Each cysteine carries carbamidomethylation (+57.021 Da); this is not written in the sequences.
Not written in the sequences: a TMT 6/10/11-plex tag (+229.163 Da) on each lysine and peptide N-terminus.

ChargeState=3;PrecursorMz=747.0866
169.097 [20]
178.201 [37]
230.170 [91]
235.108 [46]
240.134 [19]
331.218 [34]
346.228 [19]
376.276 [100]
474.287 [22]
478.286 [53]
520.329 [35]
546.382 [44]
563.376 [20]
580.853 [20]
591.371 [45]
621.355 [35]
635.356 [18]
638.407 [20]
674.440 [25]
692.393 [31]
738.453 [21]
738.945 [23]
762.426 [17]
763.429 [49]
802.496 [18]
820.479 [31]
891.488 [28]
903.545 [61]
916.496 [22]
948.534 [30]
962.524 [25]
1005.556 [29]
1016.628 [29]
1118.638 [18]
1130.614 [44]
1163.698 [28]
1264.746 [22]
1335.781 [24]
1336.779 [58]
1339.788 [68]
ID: RVYATILNAGTNTDGSK
Confidence in the match: highly likely, 90%
Molecular formula: C91[13C]8H165N25[15N]2O31
Explained intensity: 19%
Cleavages seen: 4 of 16
Taxon: Mus musculus
Marked peaks:
230.170 cleaved tag
376.276 y1
520.329 y3
580.853 b8^2+
635.356 y4
Likely also present: TFITQQGIK [z=2] - b2 478.286, y3 546.382, b3 591.371, y4 674.440, y5 802.496, b5 820.479, y6 903.545, b6 948.534, b7 1005.556, y7 1016.628, b8 1118.638, y8 1163.698

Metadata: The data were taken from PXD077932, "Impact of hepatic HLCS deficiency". Sample species: Mus musculus. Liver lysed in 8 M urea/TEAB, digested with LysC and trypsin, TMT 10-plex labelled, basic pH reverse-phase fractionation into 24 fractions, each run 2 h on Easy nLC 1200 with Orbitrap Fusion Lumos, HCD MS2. The sample: run type: fraction series; material: liver; genotype: Hlcs floxed; time: 24 h fasted; tmt mix: eGFP-injected control and iCre-injected Hlcs liver knockout; fraction: 12. Protein digestion was performed with trypsin. MS/MS on Orbitrap Fusion Lumos, fragmentation by HCD.